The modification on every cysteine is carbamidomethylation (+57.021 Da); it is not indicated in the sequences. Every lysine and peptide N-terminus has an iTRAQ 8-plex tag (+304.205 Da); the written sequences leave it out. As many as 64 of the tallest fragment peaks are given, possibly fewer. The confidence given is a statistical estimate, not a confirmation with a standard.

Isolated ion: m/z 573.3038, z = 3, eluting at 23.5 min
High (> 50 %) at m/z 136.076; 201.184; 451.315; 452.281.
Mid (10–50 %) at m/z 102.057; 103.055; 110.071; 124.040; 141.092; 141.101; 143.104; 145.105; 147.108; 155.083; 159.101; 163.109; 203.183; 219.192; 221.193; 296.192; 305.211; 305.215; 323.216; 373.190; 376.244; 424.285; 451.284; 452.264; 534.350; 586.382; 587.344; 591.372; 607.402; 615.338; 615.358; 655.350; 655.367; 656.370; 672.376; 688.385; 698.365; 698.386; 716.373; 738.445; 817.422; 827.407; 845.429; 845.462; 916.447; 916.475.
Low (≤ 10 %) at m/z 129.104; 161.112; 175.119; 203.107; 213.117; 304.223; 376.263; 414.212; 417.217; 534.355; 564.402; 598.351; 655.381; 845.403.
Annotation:
mz,ion
451.315,y1
452.281,b1
136.076,Imm-Y
845.429,b4
591.372,y3-CH4SO
615.338,b2
424.285,a1
916.475,b5
698.386,b3-H2O
587.344,a2
738.445,y4-CH4SO
305.211,intact tag
688.385,a3
598.351,y2
534.355,y2-CH4SO
655.381,y3
Possible identities:
  FYTEAFGM[Oxidation]K: 99%
Elemental formula: C66[13C]14H120N16[15N]2O21S
Error: -6.4 ppm
Backbone bonds with an ion: 7 of 8
Protein match: Lactoylglutathione lyase (Ahy_A04g021207, A0A445DJL0)
Taxon: Arachis hypogaea
Observed mass: 1716.890 Da
Residues whose order the peaks leave open: T3-E4

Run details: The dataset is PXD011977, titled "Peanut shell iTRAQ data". Organism: Arachis hypogaea. Recorded for this sample: run type: fraction series; material: shell; extract: high-pH reversed-phase peptide fraction; itraq channels: mixed treatment conditions. Proteolysis: trypsin. MS used: TripleTOF 5600.